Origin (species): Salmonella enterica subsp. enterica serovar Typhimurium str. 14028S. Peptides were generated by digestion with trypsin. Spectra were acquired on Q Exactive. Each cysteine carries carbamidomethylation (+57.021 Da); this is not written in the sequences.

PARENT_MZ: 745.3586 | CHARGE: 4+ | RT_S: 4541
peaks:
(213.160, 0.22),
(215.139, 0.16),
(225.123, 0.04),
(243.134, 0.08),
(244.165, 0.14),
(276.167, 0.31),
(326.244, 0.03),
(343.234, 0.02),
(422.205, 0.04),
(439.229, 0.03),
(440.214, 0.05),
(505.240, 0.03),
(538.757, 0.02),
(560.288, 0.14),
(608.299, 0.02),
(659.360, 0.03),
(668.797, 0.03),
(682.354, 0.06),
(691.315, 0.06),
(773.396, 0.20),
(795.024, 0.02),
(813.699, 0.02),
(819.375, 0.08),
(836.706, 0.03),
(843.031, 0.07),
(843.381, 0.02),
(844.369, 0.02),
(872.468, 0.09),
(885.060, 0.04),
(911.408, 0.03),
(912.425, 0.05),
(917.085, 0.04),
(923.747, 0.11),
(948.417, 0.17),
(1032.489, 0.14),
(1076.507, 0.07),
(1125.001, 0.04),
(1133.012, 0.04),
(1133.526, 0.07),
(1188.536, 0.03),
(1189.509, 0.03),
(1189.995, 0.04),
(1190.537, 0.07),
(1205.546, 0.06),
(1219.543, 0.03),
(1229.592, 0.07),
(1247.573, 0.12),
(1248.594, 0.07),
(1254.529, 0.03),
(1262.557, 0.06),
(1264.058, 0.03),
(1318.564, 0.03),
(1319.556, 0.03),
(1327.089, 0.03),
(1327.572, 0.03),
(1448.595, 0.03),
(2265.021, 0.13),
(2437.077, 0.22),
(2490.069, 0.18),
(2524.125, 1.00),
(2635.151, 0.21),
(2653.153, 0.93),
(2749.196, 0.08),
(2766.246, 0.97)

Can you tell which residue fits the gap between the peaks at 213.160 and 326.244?
The peaks are 113.084 apart, matching leucine or isoleucine (L/I) with residue mass 113.084.

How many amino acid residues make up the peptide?
26 amino acid residues.

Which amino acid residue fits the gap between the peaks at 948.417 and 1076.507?
Here the gap is 128.090, a match for lysine (K) with its residue mass of 128.095.

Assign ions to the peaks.
  276.167 y(2) +TR
  505.240 y(4) +ND
  691.315 y(5) +W
  819.375 y(6) +Q
  948.417 y(7) +E
  1076.507 y(8) +K
  538.757 y(8) 2+
  1205.546 y(9) +E
  668.797 y(10) 2+ +M
  2265.021 y(19)
  1133.012 y(19) 2+
  1190.537 y(20) 2+ +D
  2437.077 y(21) +G
  2524.125 y(22) +S
  1262.557 y(22) 2+
  2653.153 y(23) +E
  1327.089 y(23) 2+
  885.060 y(23) 3+
  2766.246 y(24) +I
  213.160 b(2) +LV
  326.244 b(3) +I
  1188.536 y(9)-NH3
  1318.564 y(10)-H2O
  1319.556 y(10)-NH3
  2635.151 y(23)-H2O
  2749.196 y(24)-NH3
  215.139 IE-CO internal
  225.123 IE-H2O internal
  243.134 IE internal

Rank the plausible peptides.
LVIESGDSAQSRQEAAMEKEQWNDTR - 0.90

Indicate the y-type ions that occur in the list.
y2, y4, y5, y6, y7, y8, y9, y10, y19, y20, y21, y22, y23 and y24.

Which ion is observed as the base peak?
The peak at m/z 2524.125 belongs to y(22), i.e. the last 22 residues (SGDSAQSRQEAAMEKEQWNDTR), charge 1+.

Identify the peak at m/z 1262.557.
At m/z 1262.557 the ion is y(22) 2+, which denotes the last 22 residues (SGDSAQSRQEAAMEKEQWNDTR), charge 2+.

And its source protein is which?
UPF0482 protein YnfB (ynfB, Q7CQJ7, Salmonella typhimurium), residues 33 to 58 (other genes whose proteins hold it: 1).